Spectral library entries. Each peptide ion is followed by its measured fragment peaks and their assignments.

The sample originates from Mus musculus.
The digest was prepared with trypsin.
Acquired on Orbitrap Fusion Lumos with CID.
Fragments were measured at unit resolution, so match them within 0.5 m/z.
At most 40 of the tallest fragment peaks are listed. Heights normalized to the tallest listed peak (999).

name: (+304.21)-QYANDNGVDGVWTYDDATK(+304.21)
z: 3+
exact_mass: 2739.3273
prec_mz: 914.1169
mz_array: [451.2,452.1,552.2,583.9,623.4,643.4,652.4,661.3,667.2,669.9,705.4,719.6,738.4,752.2,812.3,813.2,835.5,853.5,854.6,863.2,896.5,902.4,935.2,936.1,1016.5,1086.4,1095.2,1117.6,1118.7,1136.8,1145.9,1166.5,1167.6,1282.3,1303.7,1304.8,1437.8,1438.7,1439.7,1624.8]
intensity_array: [528,135,623,327,276,214,570,148,140,401,181,902,154,147,530,151,189,713,343,459,162,999,175,280,275,145,497,320,188,218,598,218,162,140,315,182,754,495,163,236]
ion: ["y1","y1 13C","y2","b8^2","y3",null,"y8^2",null,"b3","b10^2",null,"b11^2","y4",null,"b12^2",null,"y5-18","y5","y5 13C","b13^2","b5",null,null,null,"y6","b17-18^2 or b17-17^2","b17^2","y7","y7 13C","b18-18^2","b18^2","b8","b8 13C",null,"y8","y8 13C","b11","b11 13C",null,null]
Assignment confidence: 99%

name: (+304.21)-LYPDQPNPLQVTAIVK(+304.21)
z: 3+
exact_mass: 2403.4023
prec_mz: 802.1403
mz_array: [451.2,452.1,550.3,551.5,581.3,582.7,616.4,636.8,663.4,664.5,689.3,709.3,734.4,736.0,744.2,751.3,752.4,758.5,766.5,774.4,780.2,781.3,784.4,785.6,786.6,787.6,790.6,791.5,793.1,793.9,827.2,835.5,836.3,849.5,862.7,872.0,875.6,921.5,928.2,977.8]
intensity_array: [515,96,479,156,87,64,75,71,240,97,89,71,67,133,54,51,69,105,252,60,75,88,300,476,64,118,104,66,147,65,127,64,117,50,946,123,74,60,999,927]
ion: ["y1","y1 13C","y2","y2 13C","b2",null,null,"y9^2","y3","y3 13C",null,null,"y4","b10^2",null,null,null,null,null,null,null,null,null,"b11^2",null,null,null,null,null,null,"b12-18^2","y5","b12^2",null,"b13-18^2",null,null,"b5","b14^2","b15^2"]
Assignment confidence: 99%